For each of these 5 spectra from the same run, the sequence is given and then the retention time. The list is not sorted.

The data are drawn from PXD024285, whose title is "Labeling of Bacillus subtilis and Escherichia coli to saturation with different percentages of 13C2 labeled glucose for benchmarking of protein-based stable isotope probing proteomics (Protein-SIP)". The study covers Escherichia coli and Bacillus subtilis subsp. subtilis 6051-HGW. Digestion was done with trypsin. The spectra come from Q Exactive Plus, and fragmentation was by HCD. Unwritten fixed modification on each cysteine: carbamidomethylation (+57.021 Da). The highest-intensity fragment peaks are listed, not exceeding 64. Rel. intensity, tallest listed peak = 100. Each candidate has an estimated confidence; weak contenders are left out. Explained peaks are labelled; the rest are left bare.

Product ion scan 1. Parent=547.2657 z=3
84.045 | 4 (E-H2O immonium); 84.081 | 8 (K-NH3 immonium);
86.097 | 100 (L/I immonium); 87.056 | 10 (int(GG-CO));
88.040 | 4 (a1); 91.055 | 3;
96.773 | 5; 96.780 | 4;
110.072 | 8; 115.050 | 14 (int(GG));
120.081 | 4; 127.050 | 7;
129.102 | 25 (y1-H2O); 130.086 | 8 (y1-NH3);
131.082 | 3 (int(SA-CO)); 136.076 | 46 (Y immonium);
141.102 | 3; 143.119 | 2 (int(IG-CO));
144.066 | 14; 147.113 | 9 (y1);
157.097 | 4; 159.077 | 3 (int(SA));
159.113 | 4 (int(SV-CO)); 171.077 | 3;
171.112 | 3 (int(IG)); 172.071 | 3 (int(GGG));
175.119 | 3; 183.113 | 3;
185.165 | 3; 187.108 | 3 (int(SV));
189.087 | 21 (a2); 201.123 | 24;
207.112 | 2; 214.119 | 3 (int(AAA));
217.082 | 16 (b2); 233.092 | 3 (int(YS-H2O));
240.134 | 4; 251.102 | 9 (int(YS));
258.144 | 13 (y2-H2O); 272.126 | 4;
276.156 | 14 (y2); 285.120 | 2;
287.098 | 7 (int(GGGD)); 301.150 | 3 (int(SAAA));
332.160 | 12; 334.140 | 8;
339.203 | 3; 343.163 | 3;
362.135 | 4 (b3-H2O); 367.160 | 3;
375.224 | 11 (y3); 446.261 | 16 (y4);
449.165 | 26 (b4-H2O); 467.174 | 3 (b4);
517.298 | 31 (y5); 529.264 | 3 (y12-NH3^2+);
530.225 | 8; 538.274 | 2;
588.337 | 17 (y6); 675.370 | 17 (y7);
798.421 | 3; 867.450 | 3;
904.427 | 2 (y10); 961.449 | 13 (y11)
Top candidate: DTYSVIGGGDSAAAVEK (prob. 99%)
RT: 67.8 min

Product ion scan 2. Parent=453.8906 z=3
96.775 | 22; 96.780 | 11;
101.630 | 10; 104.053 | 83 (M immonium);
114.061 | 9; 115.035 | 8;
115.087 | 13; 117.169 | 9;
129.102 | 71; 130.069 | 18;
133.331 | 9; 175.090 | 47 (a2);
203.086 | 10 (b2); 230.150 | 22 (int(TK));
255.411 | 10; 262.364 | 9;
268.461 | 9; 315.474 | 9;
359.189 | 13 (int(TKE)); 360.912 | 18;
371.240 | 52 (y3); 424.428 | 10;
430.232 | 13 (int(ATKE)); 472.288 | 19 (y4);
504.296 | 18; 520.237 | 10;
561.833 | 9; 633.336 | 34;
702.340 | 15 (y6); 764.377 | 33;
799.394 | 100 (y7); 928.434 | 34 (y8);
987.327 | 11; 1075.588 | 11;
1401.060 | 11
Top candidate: MATKEPDDTPVR (prob. 99%)
RT: 37.8 min

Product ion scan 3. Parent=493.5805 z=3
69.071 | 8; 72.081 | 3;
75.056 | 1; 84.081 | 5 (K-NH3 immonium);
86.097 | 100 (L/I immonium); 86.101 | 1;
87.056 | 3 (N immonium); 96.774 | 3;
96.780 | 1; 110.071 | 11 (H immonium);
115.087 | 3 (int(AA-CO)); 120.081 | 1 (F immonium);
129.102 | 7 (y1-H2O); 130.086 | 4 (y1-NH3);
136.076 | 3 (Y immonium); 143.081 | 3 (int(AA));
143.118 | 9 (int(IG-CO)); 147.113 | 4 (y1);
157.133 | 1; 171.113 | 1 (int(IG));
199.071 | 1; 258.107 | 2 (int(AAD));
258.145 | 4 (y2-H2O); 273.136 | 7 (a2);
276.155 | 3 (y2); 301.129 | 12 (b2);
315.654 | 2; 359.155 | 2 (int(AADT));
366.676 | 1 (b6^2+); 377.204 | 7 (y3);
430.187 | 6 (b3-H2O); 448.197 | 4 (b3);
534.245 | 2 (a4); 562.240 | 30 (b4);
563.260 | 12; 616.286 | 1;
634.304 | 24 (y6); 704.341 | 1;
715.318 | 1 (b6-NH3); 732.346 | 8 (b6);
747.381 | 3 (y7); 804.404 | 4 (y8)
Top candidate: HYFNIGIAADTEK (prob. 99%)
RT: 65.9 min

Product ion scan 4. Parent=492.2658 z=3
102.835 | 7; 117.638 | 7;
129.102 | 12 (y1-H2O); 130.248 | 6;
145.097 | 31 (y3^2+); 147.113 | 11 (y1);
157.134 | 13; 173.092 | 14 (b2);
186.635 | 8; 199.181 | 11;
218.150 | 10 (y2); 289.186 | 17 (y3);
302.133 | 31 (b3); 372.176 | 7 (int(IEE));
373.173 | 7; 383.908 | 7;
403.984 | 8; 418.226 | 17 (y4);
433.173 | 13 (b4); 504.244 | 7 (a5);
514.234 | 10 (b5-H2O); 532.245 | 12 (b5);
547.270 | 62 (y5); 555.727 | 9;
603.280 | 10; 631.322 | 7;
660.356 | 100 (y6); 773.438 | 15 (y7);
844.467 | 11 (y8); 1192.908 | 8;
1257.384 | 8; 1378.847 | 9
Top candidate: TAEMVVAIIEEAAK (prob. 99%)
RT: 106.8 min

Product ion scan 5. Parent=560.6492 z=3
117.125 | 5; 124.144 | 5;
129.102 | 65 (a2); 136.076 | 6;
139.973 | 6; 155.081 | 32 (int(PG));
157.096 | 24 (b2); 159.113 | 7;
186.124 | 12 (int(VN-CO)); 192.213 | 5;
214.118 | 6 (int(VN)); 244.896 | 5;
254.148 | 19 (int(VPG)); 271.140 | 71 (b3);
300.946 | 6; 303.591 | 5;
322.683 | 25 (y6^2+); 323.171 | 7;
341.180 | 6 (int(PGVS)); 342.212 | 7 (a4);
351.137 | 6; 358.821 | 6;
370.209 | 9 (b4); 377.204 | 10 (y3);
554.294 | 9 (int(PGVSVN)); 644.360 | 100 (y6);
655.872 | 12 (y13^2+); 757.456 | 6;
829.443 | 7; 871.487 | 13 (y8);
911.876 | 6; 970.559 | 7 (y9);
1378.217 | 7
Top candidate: GVNVPGVSVNLPGITEK (prob. 99%)
RT: 90.5 min